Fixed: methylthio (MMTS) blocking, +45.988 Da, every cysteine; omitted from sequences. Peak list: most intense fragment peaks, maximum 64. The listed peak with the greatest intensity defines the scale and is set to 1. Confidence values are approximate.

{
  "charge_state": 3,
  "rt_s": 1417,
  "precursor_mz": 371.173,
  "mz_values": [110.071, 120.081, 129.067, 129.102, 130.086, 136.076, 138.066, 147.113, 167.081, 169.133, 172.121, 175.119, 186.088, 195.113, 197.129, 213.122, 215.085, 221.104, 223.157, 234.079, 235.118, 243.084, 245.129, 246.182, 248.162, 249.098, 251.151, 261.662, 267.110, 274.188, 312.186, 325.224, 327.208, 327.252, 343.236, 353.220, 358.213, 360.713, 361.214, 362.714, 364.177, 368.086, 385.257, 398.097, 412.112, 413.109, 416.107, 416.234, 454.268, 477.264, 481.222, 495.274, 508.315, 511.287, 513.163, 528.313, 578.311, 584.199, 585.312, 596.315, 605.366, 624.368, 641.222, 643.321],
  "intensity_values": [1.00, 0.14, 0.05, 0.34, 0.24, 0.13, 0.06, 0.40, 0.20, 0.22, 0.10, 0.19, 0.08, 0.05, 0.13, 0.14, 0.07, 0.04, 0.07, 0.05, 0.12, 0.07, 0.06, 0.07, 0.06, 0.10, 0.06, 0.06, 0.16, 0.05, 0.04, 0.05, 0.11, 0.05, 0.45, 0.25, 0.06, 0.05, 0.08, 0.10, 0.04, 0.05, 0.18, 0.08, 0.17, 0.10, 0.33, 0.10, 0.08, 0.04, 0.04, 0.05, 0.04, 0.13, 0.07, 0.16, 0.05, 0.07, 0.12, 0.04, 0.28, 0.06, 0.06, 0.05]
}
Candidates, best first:
1. EHCPAGQPVK - 0.99
PTMs: only the fixed ones
Elemental formula: C46H74N14O14S2
Matched intensity: 54%
Protein's organism: Rattus norvegicus
Ion assignments: immonium H = 110.071, internal-AG = 129.067, y1-H2O = 129.102, y1-NH3 = 130.086, y1 = 147.113, internal-PV-CO = 169.133, y3++ = 172.121, internal-GQ = 186.088, internal-PV = 197.129, y2 = 246.182, b2-H2O = 249.098, b2 = 267.110, y3-H2O = 325.224, y3 = 343.236, b3-H2O = 398.097, b3 = 416.107, y4-NH3 = 454.268, y5-NH3 = 511.287, b4 = 513.163, y5 = 528.313, b5 = 584.199, b6 = 641.222

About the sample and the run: Species: Rattus norvegicus. Experimental condition: strain: BXH6 recombinant inbred; material: liver; genotype: Tuft1 nonsense mutant. Protease used: trypsin. Peptides were fragmented with HCD and the spectra were recorded on Orbitrap Exploris 480.